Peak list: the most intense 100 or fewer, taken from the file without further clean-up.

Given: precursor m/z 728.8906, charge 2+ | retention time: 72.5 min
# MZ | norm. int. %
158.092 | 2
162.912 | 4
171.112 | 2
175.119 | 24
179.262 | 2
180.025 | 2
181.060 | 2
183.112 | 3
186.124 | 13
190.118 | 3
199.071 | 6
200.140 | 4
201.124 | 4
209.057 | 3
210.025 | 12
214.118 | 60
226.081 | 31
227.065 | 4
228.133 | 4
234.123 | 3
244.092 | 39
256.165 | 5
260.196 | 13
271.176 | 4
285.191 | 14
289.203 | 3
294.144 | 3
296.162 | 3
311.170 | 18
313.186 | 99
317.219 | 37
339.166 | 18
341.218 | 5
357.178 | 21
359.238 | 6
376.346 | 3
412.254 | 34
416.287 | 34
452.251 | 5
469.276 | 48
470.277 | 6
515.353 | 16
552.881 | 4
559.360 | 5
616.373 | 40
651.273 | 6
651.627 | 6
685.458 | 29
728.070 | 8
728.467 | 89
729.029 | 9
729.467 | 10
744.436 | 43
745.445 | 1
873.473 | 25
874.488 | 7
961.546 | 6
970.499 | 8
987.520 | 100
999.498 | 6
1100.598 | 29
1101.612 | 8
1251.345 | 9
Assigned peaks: y9 987.52 | y7 744.44 | y6 616.37 | b2 244.09 | b2-H2O 226.08 | y10 1100.60 | y8 873.47 | y1 175.12 | b3 357.18 | b3-H2O 339.17 | y9-NH3 970.50 | y3 359.24 | internal NLL 341.22 | y5 559.36 | b4-H2O 452.25 | b2-NH3 227.07 | y2-NH3 271.18 | internal NL 228.13 | internal SI 201.12 | internal NL-CO 200.14 | internal SI-H2O 183.11 | y1-NH3 158.09 | y7 M+1 745.45
Leading candidate: ENLLNEQGSIALR, 99%
Molecular formula: C61H105N19O22
Calculated monoisotopic mass: 1455.7682 Da
Precursor error: -1.0 ppm
Residues whose order the peaks leave open: E1-N2, S9-I10, A11-L12

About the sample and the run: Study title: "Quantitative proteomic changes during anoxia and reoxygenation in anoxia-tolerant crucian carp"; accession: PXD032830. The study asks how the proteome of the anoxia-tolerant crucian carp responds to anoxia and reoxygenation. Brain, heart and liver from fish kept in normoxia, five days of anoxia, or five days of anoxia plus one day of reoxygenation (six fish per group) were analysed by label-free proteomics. Tissue lysis, acetone precipitation, reduction and alkylation, trypsin digestion, ZipTip C18 cleanup; nano-LC on a 50 cm PepMap C18 column with a Q Exactive, data-dependent top-10 HCD, label-free quantification. Digestion was done with trypsin. What were the spectra measured on? Q Exactive.